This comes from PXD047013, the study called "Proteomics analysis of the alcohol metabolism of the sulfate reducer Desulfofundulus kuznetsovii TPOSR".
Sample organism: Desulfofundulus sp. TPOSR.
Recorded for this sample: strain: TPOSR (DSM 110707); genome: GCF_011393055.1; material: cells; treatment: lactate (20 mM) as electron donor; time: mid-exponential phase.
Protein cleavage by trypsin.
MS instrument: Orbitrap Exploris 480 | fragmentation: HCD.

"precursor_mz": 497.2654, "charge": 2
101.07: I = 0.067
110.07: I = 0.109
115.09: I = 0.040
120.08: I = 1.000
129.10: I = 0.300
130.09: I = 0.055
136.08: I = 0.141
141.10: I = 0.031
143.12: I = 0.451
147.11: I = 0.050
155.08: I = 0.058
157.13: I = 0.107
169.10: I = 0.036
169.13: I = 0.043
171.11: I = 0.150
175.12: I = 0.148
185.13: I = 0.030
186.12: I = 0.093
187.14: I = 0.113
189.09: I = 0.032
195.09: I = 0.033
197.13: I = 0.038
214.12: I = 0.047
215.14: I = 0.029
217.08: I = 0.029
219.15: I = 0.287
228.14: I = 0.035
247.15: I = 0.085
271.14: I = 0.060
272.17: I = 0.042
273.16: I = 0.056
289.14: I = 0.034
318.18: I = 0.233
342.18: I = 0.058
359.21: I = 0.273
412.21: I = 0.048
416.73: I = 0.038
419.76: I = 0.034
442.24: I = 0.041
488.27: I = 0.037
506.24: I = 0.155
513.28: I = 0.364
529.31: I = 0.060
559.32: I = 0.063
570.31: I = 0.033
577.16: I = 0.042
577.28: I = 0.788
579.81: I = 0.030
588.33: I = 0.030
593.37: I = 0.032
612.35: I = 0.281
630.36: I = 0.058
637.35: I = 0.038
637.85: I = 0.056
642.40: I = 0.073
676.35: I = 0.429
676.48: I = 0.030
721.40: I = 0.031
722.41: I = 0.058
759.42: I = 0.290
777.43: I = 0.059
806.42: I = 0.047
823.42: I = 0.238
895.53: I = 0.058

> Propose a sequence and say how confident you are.
1. GLFVAM[Oxidation]PSR [0.99]

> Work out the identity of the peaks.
{"y1 +R": 175.12, "y3 +PS": 359.21, "y4 +M[Oxidation]": 506.24, "y5 +A": 577.28, "y5^2": 289.14, "y6 +V": 676.35, "y7 +F": 823.42, "y7^2": 412.21, "b2 +GL": 171.11, "b3 +F": 318.18, "y3-NH3": 342.18, "y4-CH4SO": 442.24, "y5-CH4SO": 513.28, "y6-CH4SO": 612.35, "y7-CH4SO": 759.42, "a2": 143.12, "FV-CO internal": 219.15, "FV internal": 247.15, "imm(F)": 120.08}

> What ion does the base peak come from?
The identity of the m/z 120.08 peak is imm(F): the immonium ion of phenylalanine.

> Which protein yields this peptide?
Putative septation protein SpoVG (spoVG, A0A6N7ITI3, Desulfofundulus thermobenzoicus), residues 42 to 50; the same sequence is also encoded elsewhere (other genes: 1).

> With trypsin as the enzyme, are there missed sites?
There are none.

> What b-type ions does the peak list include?
b2 and b3.